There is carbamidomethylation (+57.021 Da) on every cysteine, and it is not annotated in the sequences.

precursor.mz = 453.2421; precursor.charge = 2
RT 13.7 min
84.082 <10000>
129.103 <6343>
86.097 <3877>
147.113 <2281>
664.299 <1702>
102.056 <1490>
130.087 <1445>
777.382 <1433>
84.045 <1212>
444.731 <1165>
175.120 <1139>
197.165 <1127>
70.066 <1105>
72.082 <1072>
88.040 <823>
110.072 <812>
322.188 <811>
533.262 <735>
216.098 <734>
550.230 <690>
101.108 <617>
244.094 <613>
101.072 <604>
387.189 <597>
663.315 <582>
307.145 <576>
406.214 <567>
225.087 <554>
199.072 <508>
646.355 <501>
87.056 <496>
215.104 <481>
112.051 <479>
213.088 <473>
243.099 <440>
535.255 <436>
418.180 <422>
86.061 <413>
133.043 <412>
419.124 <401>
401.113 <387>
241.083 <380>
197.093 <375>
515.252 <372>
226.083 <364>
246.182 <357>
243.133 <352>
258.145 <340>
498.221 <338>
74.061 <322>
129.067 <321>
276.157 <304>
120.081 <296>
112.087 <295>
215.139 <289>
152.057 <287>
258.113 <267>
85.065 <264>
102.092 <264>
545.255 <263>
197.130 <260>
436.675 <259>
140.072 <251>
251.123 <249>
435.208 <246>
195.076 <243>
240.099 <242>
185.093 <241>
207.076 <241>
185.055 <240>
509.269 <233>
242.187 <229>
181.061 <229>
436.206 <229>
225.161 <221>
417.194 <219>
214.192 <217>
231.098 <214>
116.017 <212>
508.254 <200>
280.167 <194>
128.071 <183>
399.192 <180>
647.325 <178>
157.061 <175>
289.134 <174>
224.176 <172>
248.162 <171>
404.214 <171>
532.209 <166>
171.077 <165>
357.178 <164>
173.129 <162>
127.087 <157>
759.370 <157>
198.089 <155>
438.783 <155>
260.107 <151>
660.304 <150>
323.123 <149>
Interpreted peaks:
72.08: immonium V
84.05: immonium E-H2O
84.08: immonium K-NH3
86.10: immonium L/I
101.11: a1+
102.06: immonium E
129.10: y1-H2O+
130.09: y1-NH3+
133.04: immonium C(cam)
147.11: y1+
214.19: a2+
224.18: b2-H2O+
225.16: b2-NH3+
242.19: b2+
246.18: y2+
401.11: int(EEC-H2O)
406.21: y3+
419.12: int(EEC)
444.73: prec-NH3++
532.21: int(IEEC)
535.26: y4+
660.30: b5+
664.30: y5+
759.37: b6+
777.38: y6+
Putative peptide: KIEECVK [99%]
Modifications: only the fixed ones | Molecular formula: C38H68N10O13S | Theoretical neutral mass: 904.4688 Da | Matched intensity: 57% | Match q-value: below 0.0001 | Taxon: Homo sapiens | Order not fixed by the main ion series: none

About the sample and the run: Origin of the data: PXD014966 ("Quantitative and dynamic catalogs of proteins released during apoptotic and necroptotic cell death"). The sample was obtained from Homo sapiens. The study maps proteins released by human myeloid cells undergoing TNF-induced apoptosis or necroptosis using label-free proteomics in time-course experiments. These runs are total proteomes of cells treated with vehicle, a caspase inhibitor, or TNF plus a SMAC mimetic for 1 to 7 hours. Sample conditions: time: 3 h; method: label-free. The enzyme used for digestion was trypsin. For these spectra the fragmentation method was HCD.